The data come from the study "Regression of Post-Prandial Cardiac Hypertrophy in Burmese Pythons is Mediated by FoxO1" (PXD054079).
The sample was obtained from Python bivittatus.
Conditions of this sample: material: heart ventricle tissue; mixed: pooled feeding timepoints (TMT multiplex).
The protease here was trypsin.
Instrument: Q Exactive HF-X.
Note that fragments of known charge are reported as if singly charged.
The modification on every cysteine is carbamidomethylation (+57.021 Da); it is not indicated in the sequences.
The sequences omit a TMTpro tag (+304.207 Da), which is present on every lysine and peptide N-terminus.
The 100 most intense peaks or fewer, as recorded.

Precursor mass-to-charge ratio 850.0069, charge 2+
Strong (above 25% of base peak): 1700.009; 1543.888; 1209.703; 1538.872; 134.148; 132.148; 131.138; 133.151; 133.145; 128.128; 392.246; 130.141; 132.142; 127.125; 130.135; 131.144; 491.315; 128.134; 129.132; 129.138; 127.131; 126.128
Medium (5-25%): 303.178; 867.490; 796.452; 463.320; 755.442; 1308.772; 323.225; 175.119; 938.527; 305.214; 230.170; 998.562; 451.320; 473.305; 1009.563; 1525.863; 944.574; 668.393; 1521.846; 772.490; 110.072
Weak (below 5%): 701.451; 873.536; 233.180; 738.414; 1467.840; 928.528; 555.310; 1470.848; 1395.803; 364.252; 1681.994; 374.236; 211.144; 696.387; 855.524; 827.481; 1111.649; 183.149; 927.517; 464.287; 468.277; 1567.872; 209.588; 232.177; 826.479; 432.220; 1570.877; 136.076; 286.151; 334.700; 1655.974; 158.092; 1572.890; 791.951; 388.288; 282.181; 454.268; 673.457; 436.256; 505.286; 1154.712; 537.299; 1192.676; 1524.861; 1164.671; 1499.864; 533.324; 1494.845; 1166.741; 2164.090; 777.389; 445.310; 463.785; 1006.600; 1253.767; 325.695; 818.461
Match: SVPLATAPLIEQR, 0.99
Elemental formula: C70[13C]7H132N18[15N]2O22
Bonds covered: 11 of 12
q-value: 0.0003
Measured neutral mass: 1697.999 Da
Residues whose order the peaks leave open: P8-L9
What each peak is:
- 175.119: y1
- 303.178: y2
- 432.220: y3
- 755.442: y6
- 826.479: y7
- 927.517: y8
- 998.562: y9
- 1111.649: y10
- 392.246: b1
- 491.315: b2
- 701.451: b4
- 772.490: b5
- 873.536: b6
- 944.574: b7
- 1154.712: b9
- 158.092: y1-NH3
- 286.151: y2-NH3
- 738.414: y6-NH3
- 473.305: b2-H2O
- 855.524: b6-H2O
- 364.252: a1
- 463.320: a2
- 673.457: a4
- 282.181: PLA internal
- 454.268: PLATA internal
- 305.214: cleaved tag
- 126.128: reporter
- 127.125: reporter
- 127.131: reporter
- 128.128: reporter
- 128.134: reporter
- 129.132: reporter
- 129.138: reporter
- 130.135: reporter
- 130.141: reporter
- 131.138: reporter
- 131.144: reporter
- 132.142: reporter
- 132.148: reporter
- 133.145: reporter
- 133.151: reporter
- 134.148: reporter